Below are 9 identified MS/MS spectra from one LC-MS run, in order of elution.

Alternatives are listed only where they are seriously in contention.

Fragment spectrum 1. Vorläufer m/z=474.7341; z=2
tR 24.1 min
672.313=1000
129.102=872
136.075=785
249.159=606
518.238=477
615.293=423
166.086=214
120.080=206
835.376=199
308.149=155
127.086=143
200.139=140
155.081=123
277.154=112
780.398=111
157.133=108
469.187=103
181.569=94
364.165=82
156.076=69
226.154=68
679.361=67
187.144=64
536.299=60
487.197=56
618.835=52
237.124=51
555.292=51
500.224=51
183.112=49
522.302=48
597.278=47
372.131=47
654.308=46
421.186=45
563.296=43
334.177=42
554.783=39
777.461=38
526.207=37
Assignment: LYGPPGC[Carbamidomethyl]GK
Estimated confidence: 99%
Share of listed intensity explained: 74%; Measured neutral mass: 947.454 Da
Fragment assignments: 127.086 = int. GP-CO; 129.102 = y1-H2O; 136.075 = immonium Y; 155.081 = int. GP; 249.159 = a2; 277.154 = b2; 308.149 = y6^2+; 334.177 = b3; 364.165 = y3; 372.131 = int. PGC[Carbamidomethyl]G; 421.186 = y4; 469.187 = int. PPGC[Carbamidomethyl]G; 518.238 = y5; 615.293 = y6; 672.313 = y7; 835.376 = y8

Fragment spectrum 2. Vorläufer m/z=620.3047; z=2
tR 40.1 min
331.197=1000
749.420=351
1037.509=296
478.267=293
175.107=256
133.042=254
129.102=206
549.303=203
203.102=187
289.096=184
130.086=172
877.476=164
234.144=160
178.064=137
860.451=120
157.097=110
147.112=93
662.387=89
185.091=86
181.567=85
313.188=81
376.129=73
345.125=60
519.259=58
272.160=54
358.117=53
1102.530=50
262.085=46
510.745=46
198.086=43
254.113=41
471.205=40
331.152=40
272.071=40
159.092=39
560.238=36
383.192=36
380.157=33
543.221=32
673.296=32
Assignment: TTC[Carbamidomethyl]QSIAFPSK
Estimated confidence: 99%
Share of listed intensity explained: 86%; Measured neutral mass: 1238.595 Da
Fragment assignments: 129.102 = y1-H2O; 130.086 = y1-NH3; 133.042 = immonium C(cam); 147.112 = y1; 175.107 = a2; 185.091 = b2-H2O; 203.102 = b2; 234.144 = y2; 262.085 = int. TC[Carbamidomethyl]; 272.160 = int. SIA; 289.096 = int. C[Carbamidomethyl]Q; 313.188 = y3-H2O; 331.197 = y3; 345.125 = b3-H2O; 358.117 = int. C[Carbamidomethyl]QS-H2O; 376.129 = int. C[Carbamidomethyl]QS; 478.267 = y4; 510.745 = y9-NH3^2+; 519.259 = y9^2+; 549.303 = y5; 662.387 = y6; 673.296 = b6-H2O; 749.420 = y7; 860.451 = y8-NH3; 877.476 = y8; 1037.509 = y9

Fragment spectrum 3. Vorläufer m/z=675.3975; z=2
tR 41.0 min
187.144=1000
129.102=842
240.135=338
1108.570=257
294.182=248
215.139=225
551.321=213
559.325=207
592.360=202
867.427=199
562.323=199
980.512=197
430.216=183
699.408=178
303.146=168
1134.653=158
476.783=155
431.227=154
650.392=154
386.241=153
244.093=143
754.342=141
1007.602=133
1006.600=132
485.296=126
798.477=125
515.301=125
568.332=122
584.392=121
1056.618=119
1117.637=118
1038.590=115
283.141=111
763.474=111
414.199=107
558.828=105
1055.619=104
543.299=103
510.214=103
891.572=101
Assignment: TLQDKIVKEKF isolated at M+1
Estimated confidence: 99%
Share of listed intensity explained: 52%; Measured neutral mass: 1348.780 Da (M+1 peak)
Fragment assignments: 187.144 = a2; 215.139 = b2; 244.093 = int. QD; 294.182 = y2; 386.241 = int. KEK; 551.321 = y4; 558.828 = y9-H2O^2+; 559.325 = y9-NH3^2+; 592.360 = b10^2+; 650.392 = y5; 699.408 = b6; 763.474 = y6; 798.477 = b7; 891.572 = y7; 1006.600 = y8; 1007.602 = y8 isotope; 1038.590 = b9-NH3; 1055.619 = b9; 1056.618 = b9 isotope; 1117.637 = y9-NH3; 1134.653 = y9

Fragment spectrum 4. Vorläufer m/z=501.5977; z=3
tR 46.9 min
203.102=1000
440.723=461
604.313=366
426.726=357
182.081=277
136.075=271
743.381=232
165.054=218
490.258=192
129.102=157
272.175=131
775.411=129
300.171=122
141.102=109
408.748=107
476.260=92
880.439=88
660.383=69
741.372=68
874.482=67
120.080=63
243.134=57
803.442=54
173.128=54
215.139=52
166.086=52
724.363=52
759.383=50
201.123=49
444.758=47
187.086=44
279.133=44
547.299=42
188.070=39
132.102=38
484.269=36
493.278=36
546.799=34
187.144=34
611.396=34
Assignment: ANRAATTGHVIDIY isolated at M+1
Estimated confidence: 99%
Share of listed intensity explained: 36%; Measured neutral mass: 1501.771 Da (M+1 peak)
Fragment assignments: 136.075 = immonium Y; 182.081 = y1; 440.723 = b9^2+; 490.258 = b10^2+; 546.799 = b11^2+; 547.299 = b11^2+ isotope; 604.313 = b12^2+; 743.381 = b8; 880.439 = b9

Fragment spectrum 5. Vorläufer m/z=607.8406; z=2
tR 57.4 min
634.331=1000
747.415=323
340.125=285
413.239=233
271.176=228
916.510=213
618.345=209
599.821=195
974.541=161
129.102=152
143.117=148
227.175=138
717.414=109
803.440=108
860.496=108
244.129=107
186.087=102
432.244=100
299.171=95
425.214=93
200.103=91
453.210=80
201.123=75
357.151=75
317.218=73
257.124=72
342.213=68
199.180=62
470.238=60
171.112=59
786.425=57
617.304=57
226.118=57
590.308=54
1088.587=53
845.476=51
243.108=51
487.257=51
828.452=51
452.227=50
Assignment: GAGIAQVSVDKGL
Estimated confidence: 99%
Share of listed intensity explained: 24%; Measured neutral mass: 1213.667 Da
Fragment assignments: 171.112 = y2-H2O; 186.087 = b3; 271.176 = a4; 299.171 = b4; 317.218 = y3; 432.244 = y4; 618.345 = y6; 717.414 = y7; 828.452 = y8-NH3; 845.476 = y8; 916.510 = y9

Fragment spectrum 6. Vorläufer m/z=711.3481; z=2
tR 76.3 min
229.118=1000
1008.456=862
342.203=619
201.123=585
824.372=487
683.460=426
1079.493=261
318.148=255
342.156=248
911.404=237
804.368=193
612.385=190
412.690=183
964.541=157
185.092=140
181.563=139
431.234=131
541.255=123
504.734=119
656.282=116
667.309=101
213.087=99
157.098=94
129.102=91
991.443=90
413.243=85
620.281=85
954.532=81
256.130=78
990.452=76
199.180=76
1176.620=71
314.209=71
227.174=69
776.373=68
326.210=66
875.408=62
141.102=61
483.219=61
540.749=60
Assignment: DLIAPSPADAQHW isolated at M+1
Estimated confidence: 99%
Share of listed intensity explained: 71%; Measured neutral mass: 1420.682 Da (M+1 peak)
Fragment assignments: 157.098 = int. PS-CO; 185.092 = int. PS; 199.180 = int. LI-CO; 201.123 = a2; 227.174 = int. LI; 229.118 = b2; 256.130 = int. APS; 314.209 = a3; 342.156 = y2; 342.203 = b3; 412.690 = y7^2+; 413.243 = b4; 483.219 = int. PADAQ; 504.734 = y9^2+; 541.255 = y4; 620.281 = int. PADAQH; 656.282 = y5; 824.372 = y7; 911.404 = y8; 990.452 = y9-H2O; 1008.456 = y9; 1079.493 = y10

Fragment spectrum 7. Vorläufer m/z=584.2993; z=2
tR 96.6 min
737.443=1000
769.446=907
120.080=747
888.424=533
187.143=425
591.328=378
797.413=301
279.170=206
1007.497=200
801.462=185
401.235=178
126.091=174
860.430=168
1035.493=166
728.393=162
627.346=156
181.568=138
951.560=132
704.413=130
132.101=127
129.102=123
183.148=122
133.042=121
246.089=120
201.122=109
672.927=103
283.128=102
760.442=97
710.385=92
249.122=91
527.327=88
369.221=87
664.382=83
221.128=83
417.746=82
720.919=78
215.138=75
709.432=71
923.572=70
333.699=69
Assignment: DIRLETC[Carbamidomethyl]FL isolated at M+1
Estimated confidence: 99%
Share of listed intensity explained: 34%; Measured neutral mass: 1166.584 Da (M+1 peak)
Fragment assignments: 120.080 = immonium F; 132.101 = y1; 133.042 = immonium C(cam); 201.122 = a2; 279.170 = y2; 627.346 = b5; 710.385 = b6-H2O; 728.393 = b6; 860.430 = a7; 888.424 = b7; 1007.497 = a8; 1035.493 = b8

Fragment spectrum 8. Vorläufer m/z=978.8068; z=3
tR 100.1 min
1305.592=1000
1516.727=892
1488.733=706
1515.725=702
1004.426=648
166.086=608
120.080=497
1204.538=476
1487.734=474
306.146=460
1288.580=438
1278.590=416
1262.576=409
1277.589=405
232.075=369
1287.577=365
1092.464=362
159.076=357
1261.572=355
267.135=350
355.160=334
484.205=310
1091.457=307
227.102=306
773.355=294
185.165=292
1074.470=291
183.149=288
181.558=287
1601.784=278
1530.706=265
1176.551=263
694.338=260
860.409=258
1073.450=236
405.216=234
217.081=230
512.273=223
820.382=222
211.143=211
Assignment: AC[Carbamidomethyl]PREQFDSLTPLPEQEGPTVGTVGTF isolated at M+1
Estimated confidence: 90%
Share of listed intensity explained: 80%; Measured neutral mass: 2933.399 Da (M+1 peak)
Fragment assignments: 120.080 = immonium F; 159.076 = int. GT; 166.086 = y1; 183.149 = int. PL-CO; 211.143 = int. PL; 227.102 = int. PE; 232.075 = b2; 267.135 = y2; 306.146 = y3-H2O; 355.160 = int. PEQ; 405.216 = y4-H2O; 484.205 = int. PEQE; 694.338 = int. PLPEQE; 773.355 = int. PREQFD; 1004.426 = b8; 1073.450 = b9-H2O; 1091.457 = b9; 1092.464 = b9 isotope; 1176.551 = a10; 1204.538 = b10; 1277.589 = a11; 1278.590 = a11 isotope; 1287.577 = b11-H2O; 1288.580 = b11-H2O isotope; 1305.592 = b11; 1487.734 = a13; 1488.733 = a13 isotope; 1515.725 = b13; 1516.727 = b13 isotope

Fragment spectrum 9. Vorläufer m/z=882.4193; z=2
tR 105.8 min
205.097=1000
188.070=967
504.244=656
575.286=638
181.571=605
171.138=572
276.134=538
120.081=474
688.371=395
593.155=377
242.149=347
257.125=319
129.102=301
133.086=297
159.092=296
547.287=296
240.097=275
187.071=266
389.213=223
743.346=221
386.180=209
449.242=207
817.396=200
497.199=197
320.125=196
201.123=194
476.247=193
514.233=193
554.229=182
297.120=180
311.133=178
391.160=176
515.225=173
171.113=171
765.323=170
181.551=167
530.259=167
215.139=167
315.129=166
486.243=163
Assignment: ADFGLAIEVEGEQQAW isolated at M+1
Estimated confidence: 99%
Share of listed intensity explained: 49%; Measured neutral mass: 1762.824 Da (M+1 peak)
Fragment assignments: 120.081 = immonium F; 159.092 = immonium W; 187.071 = b2; 205.097 = y1; 242.149 = int. GLA; 276.134 = y2; 297.120 = int. GEQ-H2O; 315.129 = int. GEQ; 320.125 = int. DFG; 386.180 = y3-H2O; 391.160 = b4; 476.247 = a5; 504.244 = b5; 515.225 = y4-NH3; 547.287 = a6; 575.286 = b6; 688.371 = b7

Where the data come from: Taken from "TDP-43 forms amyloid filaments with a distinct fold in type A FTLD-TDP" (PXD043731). Taxon: Homo sapiens. The study determines cryo-EM structures of assembled TDP-43 filaments from prefrontal cortex of individuals with type A FTLD-TDP. Mass spectrometry of the sarkosyl-insoluble, pronase-treated filament fraction was used to identify post-translational modifications of assembled TDP-43. The two runs are STAGE-tip fractions of chymotryptic digests; there is no control group. The peptides result from digestion with chymotrypsin. Precursors were fragmented using HCD; instrument: Orbitrap Eclipse.